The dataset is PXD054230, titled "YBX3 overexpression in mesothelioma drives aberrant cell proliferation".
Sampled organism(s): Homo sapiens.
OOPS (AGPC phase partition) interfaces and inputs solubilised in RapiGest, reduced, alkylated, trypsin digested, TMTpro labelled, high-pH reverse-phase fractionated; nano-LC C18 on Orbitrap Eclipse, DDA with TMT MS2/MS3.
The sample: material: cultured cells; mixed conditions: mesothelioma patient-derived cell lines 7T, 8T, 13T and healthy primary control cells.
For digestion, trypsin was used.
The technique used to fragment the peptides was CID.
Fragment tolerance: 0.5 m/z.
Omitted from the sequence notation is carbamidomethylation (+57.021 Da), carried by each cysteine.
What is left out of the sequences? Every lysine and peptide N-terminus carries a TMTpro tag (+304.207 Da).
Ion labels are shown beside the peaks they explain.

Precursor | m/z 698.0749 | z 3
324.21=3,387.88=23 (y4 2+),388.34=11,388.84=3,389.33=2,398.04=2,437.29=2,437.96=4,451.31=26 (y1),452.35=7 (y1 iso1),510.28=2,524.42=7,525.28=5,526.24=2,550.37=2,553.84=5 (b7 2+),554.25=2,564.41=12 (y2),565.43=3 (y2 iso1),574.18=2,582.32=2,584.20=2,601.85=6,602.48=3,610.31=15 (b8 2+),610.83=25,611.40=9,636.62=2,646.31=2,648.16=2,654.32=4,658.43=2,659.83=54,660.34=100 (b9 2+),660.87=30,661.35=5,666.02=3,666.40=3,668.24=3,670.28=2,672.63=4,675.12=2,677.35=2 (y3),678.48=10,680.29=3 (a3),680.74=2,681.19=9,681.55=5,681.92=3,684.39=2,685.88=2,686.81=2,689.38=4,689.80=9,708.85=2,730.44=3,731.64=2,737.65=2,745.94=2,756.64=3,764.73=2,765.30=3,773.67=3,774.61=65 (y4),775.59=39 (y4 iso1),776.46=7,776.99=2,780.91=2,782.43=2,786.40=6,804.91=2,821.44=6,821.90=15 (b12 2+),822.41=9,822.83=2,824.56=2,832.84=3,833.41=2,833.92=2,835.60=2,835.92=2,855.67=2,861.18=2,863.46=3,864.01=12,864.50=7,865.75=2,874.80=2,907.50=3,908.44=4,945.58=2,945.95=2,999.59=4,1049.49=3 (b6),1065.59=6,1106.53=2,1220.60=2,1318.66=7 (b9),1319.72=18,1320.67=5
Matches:
  NCEPMIGLVPILK, probability 0.99
Molecular formula: C82[13C]14H164N18[15N]4O24S2
Calculated mass: 2091.2081 Da
Explained intensity: 45%
Backbone bonds with an ion: 7 of 12
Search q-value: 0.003
Stretches of unproven order: N1-I6